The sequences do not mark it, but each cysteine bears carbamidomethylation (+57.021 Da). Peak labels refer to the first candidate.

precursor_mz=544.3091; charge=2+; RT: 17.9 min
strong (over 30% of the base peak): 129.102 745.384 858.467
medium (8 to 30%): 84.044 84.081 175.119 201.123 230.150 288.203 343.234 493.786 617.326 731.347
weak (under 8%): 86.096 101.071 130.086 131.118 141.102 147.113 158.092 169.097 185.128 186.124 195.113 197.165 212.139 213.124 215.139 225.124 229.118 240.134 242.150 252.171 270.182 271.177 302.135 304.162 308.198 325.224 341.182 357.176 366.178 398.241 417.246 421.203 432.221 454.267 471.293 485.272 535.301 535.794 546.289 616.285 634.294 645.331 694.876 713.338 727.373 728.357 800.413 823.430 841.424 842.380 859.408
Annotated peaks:
y1 175.119
y2 288.203
y3 417.246
y4 546.289
y5 617.326
y6 745.384
y7 858.467
y8 2+ 493.786
b2 230.150
b3 343.234
b4 471.293
b7 800.413
y1-NH3 158.092
y2-NH3 271.177
y6-H2O 727.373
y6-NH3 728.357
y8-NH3 2+ 485.272
b2-H2O 212.139
b2-NH3 213.124
b3-H2O 325.224
b4-NH3 454.267
precursor-H2O 2+ 535.301
precursor-NH3 2+ 535.794
LQ internal 242.150
imm E-H2O 84.044
imm K-NH3 84.081
imm L/I 86.096
imm Q 101.071
Best candidate: TKLQAEELR - confident
Modifications: none | Chemical formula: C46H82N14O16 | Intensity explained: 65% | Bond coverage: 8 of 8 | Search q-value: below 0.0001 | From protein: SLH domain-containing protein (KIW84_012805, A0A9D5BIE7)

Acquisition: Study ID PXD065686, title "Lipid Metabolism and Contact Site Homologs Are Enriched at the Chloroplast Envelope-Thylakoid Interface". This sample is of Lathyrus oleraceus origin. Experimental condition: material: chloroplast membrane fraction; extract: sucrose gradient membrane fraction, in-gel tryptic digest. enzyme=trypsin. The experiment used Orbitrap Eclipse as its mass spectrometer.